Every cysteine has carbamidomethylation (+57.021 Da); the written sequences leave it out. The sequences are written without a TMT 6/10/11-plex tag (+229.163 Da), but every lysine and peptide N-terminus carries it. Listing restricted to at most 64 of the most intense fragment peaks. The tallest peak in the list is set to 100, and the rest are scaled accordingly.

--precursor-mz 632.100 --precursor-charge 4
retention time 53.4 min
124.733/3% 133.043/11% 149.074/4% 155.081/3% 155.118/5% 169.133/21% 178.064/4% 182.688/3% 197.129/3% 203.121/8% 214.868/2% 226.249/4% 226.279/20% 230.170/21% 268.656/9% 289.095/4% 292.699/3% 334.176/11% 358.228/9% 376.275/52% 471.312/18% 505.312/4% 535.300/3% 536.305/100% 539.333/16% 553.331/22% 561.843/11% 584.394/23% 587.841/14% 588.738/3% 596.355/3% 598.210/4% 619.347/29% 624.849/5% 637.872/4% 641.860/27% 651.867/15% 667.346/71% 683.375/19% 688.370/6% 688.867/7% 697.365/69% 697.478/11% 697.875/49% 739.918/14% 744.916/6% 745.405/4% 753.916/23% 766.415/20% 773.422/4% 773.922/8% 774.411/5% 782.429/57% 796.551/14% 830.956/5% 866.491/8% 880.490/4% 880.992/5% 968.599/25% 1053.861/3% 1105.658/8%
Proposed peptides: {"QLILVGDHCQLGPVVMCK": "99%"}
Modified residues: only the fixed ones
Chemical formula: C105[13C]8H191N27[15N]2O29S3
Calculated monoisotopic mass: 2524.3734 Da
Share of listed intensity explained: 62%
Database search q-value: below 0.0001
Protein match: Regulator of nonsense transcripts 1 (UPF1, Q92900)
Species: Homo sapiens
Neutral mass: 2524.371 Da
Order taken from the database: G6-D7, C9-L11
Ions assigned: y1 376.275; y2 536.305; y2(2+) 268.656; y3 667.346; y3(2+) 334.176; y4 766.415; b1 358.228; b2 471.312; b3 584.394; b4 697.478; b5 796.551; b7 968.599; b8 1105.658; b8(2+) 553.331; b11(2+) 753.916; b12(2+) 782.429; b13(2+) 830.956; b14(2+) 880.490; b10-H2O(2+) 688.370; b10-NH3(2+) 688.867; b11-H2O(2+) 744.916; b11-NH3(2+) 745.405; b12-H2O(2+) 773.422; b12-NH3(2+) 773.922; internal GP 155.081; internal PV-CO 169.133; internal PV 197.129; internal CQ 289.095; imm C(cam) 133.043; whole tag 230.170; b14(2+) M+1 880.992

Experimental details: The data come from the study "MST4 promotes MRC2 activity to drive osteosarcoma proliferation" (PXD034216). Sample source (organism): Homo sapiens. Conditions of this sample: strain: SaOS-2; material: osteosarcoma cells; tmt mix: MST4 overexpression and empty vector control, three replicates each. The protein sample was treated with trypsin for digestion. Recorded with HCD fragmentation (instrument: Orbitrap Fusion).